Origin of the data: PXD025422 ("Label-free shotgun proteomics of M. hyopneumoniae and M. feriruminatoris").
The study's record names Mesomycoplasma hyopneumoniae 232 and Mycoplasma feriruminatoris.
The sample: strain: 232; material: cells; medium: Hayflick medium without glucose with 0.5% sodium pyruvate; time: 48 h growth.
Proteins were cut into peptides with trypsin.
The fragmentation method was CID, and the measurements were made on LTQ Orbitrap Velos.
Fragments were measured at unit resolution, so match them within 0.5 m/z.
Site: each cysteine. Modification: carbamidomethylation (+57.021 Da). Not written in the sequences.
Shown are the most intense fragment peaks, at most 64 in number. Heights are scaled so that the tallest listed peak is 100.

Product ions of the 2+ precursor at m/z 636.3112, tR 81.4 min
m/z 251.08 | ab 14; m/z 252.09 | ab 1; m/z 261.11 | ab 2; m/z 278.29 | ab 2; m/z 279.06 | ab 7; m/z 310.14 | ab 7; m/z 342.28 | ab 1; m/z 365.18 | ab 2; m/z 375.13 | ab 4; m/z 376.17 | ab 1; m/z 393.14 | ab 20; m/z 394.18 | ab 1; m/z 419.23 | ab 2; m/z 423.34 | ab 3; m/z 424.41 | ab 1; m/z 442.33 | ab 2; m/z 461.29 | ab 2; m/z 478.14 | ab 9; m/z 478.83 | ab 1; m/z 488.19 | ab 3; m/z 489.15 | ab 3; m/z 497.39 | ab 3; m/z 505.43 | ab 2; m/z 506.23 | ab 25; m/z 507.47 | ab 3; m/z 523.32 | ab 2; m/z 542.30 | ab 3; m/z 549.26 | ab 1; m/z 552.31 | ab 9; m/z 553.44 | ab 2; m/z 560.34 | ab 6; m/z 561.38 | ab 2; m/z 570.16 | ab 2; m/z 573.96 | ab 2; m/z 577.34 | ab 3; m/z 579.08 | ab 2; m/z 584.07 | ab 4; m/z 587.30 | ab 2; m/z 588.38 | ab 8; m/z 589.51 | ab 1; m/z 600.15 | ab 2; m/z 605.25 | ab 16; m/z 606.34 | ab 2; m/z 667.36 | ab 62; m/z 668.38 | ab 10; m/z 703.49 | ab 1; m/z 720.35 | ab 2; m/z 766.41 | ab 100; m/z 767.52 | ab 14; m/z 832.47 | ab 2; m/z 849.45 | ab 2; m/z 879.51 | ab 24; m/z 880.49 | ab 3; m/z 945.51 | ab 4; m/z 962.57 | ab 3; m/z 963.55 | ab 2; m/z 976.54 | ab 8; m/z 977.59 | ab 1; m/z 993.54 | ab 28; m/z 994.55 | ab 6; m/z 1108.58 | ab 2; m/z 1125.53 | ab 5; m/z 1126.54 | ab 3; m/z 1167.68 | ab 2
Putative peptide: DYNLVDEIYK, 99%
Mods: none; Mass error: -0.2 ppm; Protein: DUF31 domain-containing protein (mhp367, Q600T7); Species: Mesomycoplasma hyopneumoniae; Neutral mass: 1270.608 Da
Peak labels: 310.14 is y(2) | 423.34 is y(3) | 552.31 is y(4) | 667.36 is y(5) | 766.41 is y(6) | 879.51 is y(7) | 993.54 is y(8) | 497.39 is y(8)^2 | 279.06 is b(2) | 393.14 is b(3) | 506.23 is b(4) | 605.25 is b(5) | 720.35 is b(6) | 849.45 is b(7) | 962.57 is b(8) | 1125.53 is b(9) | 976.54 is y(8)-17 | 261.11 is b(2)-18 | 375.13 is b(3)-18 | 488.19 is b(4)-18 | 587.30 is b(5)-18 | 588.38 is b(5)-17 | 832.47 is b(7)-17 | 945.51 is b(8)-17 | 251.08 is a(2) | 365.18 is a(3) | 478.14 is a(4) | 577.34 is a(5) | 394.18 is b(3) iso1 | 424.41 is y(3) iso1 | 553.44 is y(4) iso1 | 589.51 is b(5)-17 iso1 | 606.34 is b(5) iso1 | 668.38 is y(5) iso1 | 767.52 is y(6) iso1 | 880.49 is y(7) iso1 | 977.59 is y(8)-17 iso1 | 994.55 is y(8) iso1 | 1126.54 is b(9) iso1